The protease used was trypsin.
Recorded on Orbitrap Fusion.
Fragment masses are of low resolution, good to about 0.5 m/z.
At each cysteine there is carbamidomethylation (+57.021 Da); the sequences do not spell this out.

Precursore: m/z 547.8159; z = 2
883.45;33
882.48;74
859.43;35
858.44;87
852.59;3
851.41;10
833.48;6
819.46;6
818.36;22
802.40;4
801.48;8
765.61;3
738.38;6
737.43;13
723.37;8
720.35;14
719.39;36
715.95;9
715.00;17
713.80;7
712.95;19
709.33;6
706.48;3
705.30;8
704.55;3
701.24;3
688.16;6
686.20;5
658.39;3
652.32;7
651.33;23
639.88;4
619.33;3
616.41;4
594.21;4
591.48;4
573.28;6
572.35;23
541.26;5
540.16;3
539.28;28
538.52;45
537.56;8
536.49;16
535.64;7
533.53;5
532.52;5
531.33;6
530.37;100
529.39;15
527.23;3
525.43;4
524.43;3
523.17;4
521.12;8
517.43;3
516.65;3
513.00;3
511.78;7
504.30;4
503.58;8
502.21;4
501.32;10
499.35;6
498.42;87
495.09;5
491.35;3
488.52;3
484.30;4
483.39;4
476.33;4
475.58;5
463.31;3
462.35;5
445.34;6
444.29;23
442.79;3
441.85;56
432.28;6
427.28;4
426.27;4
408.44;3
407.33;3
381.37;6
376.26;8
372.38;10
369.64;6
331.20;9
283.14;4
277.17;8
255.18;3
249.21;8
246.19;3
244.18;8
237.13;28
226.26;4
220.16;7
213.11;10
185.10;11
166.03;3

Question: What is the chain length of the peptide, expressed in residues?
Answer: The peptide is 9 residues long.

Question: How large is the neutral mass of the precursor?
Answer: 1093.617 Da; that is (m/z − 1.00728) times 2.

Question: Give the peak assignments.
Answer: {"a2": 185.10, "b2": 213.11, "y2": 244.18, "y3": 372.38, "b3": 376.26, "y7^2": 441.85, "y8^2": 498.42, "y4": 501.32, "y4 M+1": 502.21, "p-H2O^2": 538.52, "y5": 572.35, "y5 M+1": 573.28, "y6": 719.39, "y6 M+1": 720.35, "b6": 723.37, "b7-H2O": 833.48, "b7": 851.41, "b7 M+1": 852.59, "y7": 882.48, "y7 M+1": 883.45}

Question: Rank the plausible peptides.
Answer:
* VLYFAEKPK	99%

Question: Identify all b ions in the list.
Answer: b2, b3, b6 and b7.